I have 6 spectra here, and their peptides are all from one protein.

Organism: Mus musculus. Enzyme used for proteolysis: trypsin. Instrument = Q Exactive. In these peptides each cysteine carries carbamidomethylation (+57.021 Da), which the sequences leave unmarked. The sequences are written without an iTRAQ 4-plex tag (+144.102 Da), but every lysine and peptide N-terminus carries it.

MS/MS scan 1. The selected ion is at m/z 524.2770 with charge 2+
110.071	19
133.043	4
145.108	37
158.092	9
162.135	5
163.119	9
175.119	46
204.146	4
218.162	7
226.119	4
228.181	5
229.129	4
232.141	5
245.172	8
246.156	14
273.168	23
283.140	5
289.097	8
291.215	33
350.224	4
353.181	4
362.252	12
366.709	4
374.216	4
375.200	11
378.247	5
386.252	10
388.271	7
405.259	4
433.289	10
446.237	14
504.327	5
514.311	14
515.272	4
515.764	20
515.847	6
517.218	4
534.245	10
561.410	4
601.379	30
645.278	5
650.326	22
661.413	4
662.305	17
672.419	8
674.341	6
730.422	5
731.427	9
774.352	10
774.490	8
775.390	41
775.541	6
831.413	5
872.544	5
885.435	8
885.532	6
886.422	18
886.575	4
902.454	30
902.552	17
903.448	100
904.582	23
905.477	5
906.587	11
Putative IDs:
  QLQCQAR: 99%
Peak identities: 175.12 y1; 775.39 y6; 145.11 whole tag; 273.17 b1; 515.76 prec-NH3(2+); 662.31 y5; 514.31 b3; 246.16 y2; 534.25 y4; 386.25 b2; 158.09 y1-NH3; 245.17 a1; 674.34 b4; 645.28 y5-NH3; 517.22 y4-NH3; 133.04 immonium C(cam); 374.22 y3; 229.13 y2-NH3; 515.27 prec-H2O(2+)

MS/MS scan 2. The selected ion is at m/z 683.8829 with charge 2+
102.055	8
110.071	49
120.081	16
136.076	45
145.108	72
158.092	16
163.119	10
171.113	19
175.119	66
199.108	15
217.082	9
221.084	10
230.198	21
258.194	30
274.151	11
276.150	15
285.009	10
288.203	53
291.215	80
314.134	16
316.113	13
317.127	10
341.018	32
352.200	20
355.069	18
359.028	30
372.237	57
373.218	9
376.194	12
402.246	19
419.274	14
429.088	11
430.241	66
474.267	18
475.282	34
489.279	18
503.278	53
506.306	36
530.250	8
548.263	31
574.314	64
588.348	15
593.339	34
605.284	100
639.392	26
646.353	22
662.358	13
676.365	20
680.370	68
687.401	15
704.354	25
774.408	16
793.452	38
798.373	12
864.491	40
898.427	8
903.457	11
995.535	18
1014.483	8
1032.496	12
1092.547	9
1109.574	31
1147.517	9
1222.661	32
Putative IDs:
  LNMALSSSQK: 99%
Peak identities: 291.22 y1; 145.11 whole tag; 680.37 y5; 574.31 b4; 372.24 b2; 503.28 b3; 864.49 y7; 793.45 y6; 506.31 y3; 593.34 y4; 475.28 a3; 1109.57 y9; 258.19 b1; 230.20 a1; 402.25 y2-NH3; 489.28 y3-NH3; 995.54 y8; 687.40 b5; 419.27 y2; 662.36 y5-H2O; 317.13 internal NMA; 1092.55 y9-NH3

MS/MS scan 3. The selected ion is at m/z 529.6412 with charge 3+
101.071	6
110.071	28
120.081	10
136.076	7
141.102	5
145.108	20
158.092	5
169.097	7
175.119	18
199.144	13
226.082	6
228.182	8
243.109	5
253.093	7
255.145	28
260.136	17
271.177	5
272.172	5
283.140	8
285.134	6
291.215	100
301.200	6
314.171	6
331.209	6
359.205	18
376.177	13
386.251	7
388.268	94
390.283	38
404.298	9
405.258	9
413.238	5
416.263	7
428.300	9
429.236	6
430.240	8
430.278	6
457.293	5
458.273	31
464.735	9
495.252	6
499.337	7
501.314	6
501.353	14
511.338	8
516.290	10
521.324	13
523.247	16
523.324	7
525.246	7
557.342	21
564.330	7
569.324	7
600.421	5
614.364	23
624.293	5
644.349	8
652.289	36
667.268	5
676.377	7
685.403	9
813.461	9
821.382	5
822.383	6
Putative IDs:
  QLLDAQLQQNK: 99%
Peak identities: 291.22 y1; 614.36 b4; 145.11 whole tag; 516.29 y3-NH3; 405.26 y2; 813.46 b6; 685.40 b5; 644.35 y4-NH3; 499.34 b3; 386.25 b2; 101.07 immonium Q; 413.24 internal LLDA

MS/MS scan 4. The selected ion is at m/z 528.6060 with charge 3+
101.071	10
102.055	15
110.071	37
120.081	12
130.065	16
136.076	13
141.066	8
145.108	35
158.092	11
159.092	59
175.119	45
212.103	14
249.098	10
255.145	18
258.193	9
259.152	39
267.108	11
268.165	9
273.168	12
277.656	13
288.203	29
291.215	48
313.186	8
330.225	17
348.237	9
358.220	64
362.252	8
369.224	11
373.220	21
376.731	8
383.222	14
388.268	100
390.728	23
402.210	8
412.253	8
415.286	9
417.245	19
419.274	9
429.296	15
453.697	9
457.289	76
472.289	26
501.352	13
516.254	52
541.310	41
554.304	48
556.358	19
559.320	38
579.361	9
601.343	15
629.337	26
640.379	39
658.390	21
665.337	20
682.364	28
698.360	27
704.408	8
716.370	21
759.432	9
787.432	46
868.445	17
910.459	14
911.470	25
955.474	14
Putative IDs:
  QENLSWQHELR: 99%
Peak identities: 159.09 immonium W; 516.25 b3; 554.30 y4; 175.12 y1; 110.07 immonium H; 145.11 whole tag; 288.20 y2; 682.36 y5; 698.36 b5-H2O; 629.34 b4; 716.37 b5; 665.34 y5-NH3; 417.25 y3; 868.45 y6; 601.34 a4; 102.06 immonium E; 955.47 y7; 277.66 y4(2+); 273.17 b1; 158.09 y1-NH3; 101.07 immonium Q; 402.21 b2

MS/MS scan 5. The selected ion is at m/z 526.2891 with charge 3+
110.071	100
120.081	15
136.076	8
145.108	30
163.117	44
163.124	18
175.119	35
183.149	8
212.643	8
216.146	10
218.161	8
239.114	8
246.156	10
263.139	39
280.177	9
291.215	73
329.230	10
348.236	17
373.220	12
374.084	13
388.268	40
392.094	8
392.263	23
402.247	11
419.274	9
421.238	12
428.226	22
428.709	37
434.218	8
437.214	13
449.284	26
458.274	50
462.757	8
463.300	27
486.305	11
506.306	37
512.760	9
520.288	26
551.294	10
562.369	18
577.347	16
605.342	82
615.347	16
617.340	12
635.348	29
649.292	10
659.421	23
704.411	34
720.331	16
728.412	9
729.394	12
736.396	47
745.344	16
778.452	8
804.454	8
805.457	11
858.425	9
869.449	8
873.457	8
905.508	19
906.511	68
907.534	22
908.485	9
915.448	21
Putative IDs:
  ALEFVHTESQK: 99%
Peak identities: 110.07 immonium H; 605.34 b4; 291.22 y1; 458.27 b3; 736.40 y5; 506.31 y3; 704.41 b5; 145.11 whole tag; 635.35 y4; 520.29 prec-H2O(3+); 428.23 y6-H2O(2+); 577.35 a4; 120.08 immonium F; 421.24 b6(2+); 617.34 y4-H2O; 402.25 y2-NH3; 216.15 b1; 551.29 y8-H2O(2+); 329.23 b2; 419.27 y2; 873.46 y6; 239.11 internal HT; 462.76 b7-H2O(2+)

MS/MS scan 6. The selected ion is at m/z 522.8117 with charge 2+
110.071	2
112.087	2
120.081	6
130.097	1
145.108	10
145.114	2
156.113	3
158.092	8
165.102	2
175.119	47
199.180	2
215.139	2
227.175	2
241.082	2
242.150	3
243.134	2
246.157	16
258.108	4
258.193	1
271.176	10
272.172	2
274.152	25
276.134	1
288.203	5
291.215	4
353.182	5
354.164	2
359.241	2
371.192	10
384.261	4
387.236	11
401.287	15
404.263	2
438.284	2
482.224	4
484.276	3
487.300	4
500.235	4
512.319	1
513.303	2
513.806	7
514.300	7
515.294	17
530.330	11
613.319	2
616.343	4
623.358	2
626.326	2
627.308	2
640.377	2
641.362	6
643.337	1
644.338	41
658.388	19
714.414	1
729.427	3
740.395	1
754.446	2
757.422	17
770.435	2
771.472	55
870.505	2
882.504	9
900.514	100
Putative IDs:
  ELQELLR: 99%
Peak identities: 771.47 y6; 175.12 y1; 644.34 b4; 274.15 b1; 658.39 y5; 757.42 b5; 515.29 b3; 246.16 a1; 401.29 y3; 530.33 y4; 387.24 b2; 371.19 internal LQE; 145.11 whole tag; 271.18 y2-NH3; 158.09 y1-NH3; 513.81 prec-H2O(2+); 514.30 prec-NH3(2+); 641.36 y5-NH3; 353.18 internal LQE-H2O; 288.20 y2; 258.11 internal QE; 384.26 y3-NH3; 616.34 a4; 487.30 a3; 242.15 internal LQ; 484.28 internal LQEL; 729.43 a5; 640.38 y5-H2O; 243.13 internal EL; 359.24 a2; 112.09 immonium R-NH3; 626.33 b4-H2O; 870.51 b6; 199.18 internal LL-CO; 513.30 y4-NH3; 227.18 internal LL; 754.45 y6-NH3; 627.31 b4-NH3; 215.14 internal EL-CO; 740.40 b5-NH3; 512.32 y4-H2O

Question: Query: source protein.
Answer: Golgb1 protein (Golgb1, B2RWW2).